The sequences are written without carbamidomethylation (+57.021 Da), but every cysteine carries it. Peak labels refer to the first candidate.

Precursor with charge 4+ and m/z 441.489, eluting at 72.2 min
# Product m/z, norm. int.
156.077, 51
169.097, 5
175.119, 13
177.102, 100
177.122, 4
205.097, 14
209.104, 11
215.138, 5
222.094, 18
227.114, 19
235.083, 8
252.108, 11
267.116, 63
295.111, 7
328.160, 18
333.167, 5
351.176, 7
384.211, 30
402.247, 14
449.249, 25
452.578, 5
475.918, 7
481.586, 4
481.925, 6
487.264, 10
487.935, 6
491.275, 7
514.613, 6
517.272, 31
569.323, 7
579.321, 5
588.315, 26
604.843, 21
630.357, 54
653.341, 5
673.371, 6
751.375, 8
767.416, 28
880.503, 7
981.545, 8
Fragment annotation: y1 +R at 175.119; y3 +NI at 402.247; y4 +D at 517.272; y5 +I at 630.357; y6 +H at 767.416; y6++ at 384.211; y7 +L at 880.503; y8 +T at 981.545; y8++ at 491.275; y10++ +GV at 569.323; y11++ +A at 604.843; y12++ +H at 673.371; y12+++ at 449.249; y13+++ +N at 487.264; b2 +GF at 205.097; a2 at 177.102; prec+++ at 588.315; int(HA) at 209.104; int(TL) at 215.138; int(NH) at 252.108; int(VNH) at 351.176
Proposed sequence: GFVNHAGVTLHIDNIR
How sure: 99%
Other possibilities: nothing close
Modifications: none; Theoretical neutral mass: 1761.9275 Da; Cleavages seen: 12 of 15; Source protein: Imidazoleglycerol-phosphate dehydratase (hisB, Q1LIA8); Order taken from the database: G1-F2, G7-V8, N14-I15

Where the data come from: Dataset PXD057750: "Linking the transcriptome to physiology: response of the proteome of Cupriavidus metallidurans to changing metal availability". The sample is from Cupriavidus metallidurans CH34. For digestion, trypsin was used. Peptides were fragmented with HCD and the spectra were recorded on Orbitrap Exploris 480.